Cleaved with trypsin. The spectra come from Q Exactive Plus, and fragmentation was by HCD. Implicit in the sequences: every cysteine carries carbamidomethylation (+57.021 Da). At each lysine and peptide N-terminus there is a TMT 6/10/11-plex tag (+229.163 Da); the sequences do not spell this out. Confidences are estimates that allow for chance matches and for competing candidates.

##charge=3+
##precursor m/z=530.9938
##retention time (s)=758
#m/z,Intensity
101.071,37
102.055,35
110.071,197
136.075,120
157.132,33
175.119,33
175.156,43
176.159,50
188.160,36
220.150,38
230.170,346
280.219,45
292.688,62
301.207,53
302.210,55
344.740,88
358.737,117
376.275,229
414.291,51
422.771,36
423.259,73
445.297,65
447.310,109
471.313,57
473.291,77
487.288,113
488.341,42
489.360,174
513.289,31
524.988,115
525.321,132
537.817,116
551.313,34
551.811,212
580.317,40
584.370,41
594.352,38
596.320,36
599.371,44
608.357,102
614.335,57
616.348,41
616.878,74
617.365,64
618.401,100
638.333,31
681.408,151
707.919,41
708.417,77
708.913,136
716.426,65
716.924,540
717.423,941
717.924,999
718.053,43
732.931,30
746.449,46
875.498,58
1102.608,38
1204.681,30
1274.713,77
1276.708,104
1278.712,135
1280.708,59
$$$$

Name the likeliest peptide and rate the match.
EKEQELK
Certainty: 95%
Also possible: KEQEELK, probability 5%

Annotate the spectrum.
376.275 = y1, 489.360 = y2, 618.401 = y3, 746.449 = y4, 875.498 = y5, 616.878 = y6++, 358.737 = b2++, 423.259 = b3++, 487.288 = b4++, 1102.608 = b5, 551.811 = b5++, 608.357 = b6++, 524.988 = precursor-H2O+++, 525.321 = precursor-NH3+++, 101.071 = imm Q, 102.055 = imm E, 230.170 = cleaved tag

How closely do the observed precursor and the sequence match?
The m/z should be 530.9938 in theory, so the error is -0.1 ppm.